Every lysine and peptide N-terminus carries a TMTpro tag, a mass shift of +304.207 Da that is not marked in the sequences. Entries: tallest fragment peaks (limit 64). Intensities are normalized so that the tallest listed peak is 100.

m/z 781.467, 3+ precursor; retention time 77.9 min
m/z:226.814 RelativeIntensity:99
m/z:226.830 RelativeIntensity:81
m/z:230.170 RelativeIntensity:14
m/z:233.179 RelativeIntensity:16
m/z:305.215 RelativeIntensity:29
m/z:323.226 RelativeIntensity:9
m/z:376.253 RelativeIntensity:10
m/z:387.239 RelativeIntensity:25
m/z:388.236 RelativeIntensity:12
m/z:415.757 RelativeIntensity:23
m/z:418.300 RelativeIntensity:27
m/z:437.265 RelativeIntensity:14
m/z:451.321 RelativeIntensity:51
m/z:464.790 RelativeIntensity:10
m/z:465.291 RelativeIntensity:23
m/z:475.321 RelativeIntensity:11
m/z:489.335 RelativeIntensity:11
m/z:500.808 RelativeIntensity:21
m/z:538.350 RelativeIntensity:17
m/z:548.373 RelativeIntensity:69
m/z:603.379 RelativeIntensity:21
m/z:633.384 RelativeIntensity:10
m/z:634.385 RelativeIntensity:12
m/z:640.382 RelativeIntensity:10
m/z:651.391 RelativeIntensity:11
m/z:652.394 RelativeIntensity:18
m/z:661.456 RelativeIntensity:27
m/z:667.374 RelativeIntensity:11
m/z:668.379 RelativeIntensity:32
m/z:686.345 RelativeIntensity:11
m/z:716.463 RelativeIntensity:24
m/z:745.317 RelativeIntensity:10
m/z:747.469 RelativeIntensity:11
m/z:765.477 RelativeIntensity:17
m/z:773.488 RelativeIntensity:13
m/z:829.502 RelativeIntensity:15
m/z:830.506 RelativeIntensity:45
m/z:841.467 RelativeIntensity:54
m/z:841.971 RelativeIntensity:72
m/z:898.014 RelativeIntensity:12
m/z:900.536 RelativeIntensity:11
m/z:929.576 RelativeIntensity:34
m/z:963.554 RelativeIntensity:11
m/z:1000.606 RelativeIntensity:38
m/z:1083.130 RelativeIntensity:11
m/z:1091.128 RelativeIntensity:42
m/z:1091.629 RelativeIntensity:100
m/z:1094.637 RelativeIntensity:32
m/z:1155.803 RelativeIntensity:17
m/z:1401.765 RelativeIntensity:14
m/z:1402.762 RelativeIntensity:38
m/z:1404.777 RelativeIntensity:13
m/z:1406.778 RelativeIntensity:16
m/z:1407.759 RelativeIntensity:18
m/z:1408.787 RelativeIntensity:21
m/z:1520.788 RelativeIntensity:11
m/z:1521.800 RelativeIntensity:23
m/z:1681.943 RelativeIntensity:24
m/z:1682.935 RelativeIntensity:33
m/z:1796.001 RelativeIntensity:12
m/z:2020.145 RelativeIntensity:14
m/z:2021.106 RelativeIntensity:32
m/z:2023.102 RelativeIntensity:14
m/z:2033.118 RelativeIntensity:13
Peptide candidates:
1. IAQSGRPGPVWIDIPK | about even
2. LAQSGRPGPVWIDIPK | less likely
I/L variants: identical fragment masses.
Measured neutral mass: 2341.379 Da
Ion assignments for the first candidate:
| m/z | ion |
|---|---|
| 451.32 | y1 +K |
| 548.37 | y2 +P |
| 661.46 | y3 +I |
| 418.30 | b1 +I |
| 489.34 | b2 +A |
| 634.39 | b10++ |
| 1681.94 | b13 +WID |
| 841.47 | b13++ |
| 898.01 | b14++ +I |
| 305.22 | tag ion |
| 841.97 | b13++ 13C |
| 1682.94 | b13 13C |

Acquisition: The proteins underwent trypsin digestion. Note that the instrument was Orbitrap Fusion Lumos.